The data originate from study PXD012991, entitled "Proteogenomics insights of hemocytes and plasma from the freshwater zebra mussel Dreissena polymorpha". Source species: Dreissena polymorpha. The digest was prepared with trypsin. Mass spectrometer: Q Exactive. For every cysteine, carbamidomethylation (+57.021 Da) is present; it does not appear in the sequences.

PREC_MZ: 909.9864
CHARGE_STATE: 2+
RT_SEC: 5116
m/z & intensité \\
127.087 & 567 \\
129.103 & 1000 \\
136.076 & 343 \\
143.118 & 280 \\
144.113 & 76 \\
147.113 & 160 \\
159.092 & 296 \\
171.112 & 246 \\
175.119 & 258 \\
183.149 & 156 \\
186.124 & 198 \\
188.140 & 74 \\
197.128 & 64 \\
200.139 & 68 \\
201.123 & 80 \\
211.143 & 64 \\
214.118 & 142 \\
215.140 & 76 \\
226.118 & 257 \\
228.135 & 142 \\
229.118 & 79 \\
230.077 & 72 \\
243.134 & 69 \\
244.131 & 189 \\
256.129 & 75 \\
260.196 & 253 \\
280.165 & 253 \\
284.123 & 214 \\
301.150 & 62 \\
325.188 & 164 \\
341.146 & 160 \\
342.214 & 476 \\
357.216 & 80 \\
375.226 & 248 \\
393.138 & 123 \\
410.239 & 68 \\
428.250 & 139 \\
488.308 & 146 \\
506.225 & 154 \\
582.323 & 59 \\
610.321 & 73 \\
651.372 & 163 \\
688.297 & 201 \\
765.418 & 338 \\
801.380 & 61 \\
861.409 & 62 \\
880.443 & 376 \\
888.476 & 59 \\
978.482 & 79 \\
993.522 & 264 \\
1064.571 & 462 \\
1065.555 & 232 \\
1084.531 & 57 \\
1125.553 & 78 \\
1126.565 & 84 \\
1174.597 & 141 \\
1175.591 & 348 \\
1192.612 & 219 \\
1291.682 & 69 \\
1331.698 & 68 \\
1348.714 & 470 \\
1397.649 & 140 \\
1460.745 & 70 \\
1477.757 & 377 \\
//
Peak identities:
136.076 Y immonium
143.118 a2
171.112 b2
200.139 internal VQ-CO
201.123 internal LD-CO
228.135 internal VQ
229.118 internal LD
230.077 internal DN
244.131 internal DK
260.196 y2
301.150 internal K[Carbamyl]E
325.188 b3-NH3
342.214 b3
357.216 y3-H2O
375.226 y3
393.138 internal DNY
488.308 y4
506.225 internal LDNY
610.321 b6-NH3
651.372 y5
765.418 y6
880.443 y7
993.522 y8
1064.571 y9
1174.597 y10-H2O
1175.591 y10-NH3
1192.612 y10
1291.682 y11
1331.698 y12-NH3
1348.714 y12
1460.745 y13-NH3
1477.757 y13
Top hit: GLK[Carbamyl]EGVQALDNYLDKL - fairly confident
Formula: C80H131N21O27
Calculated mass: 1817.9523 Da
Bonds covered: 13 of 15
Source protein: Elongation factor EFG domain-containing protein (DPMN_107684, A0A9D4QL98)
Protein positions: 111-126
Residues the ladder does not order: G1-L2, K15-L16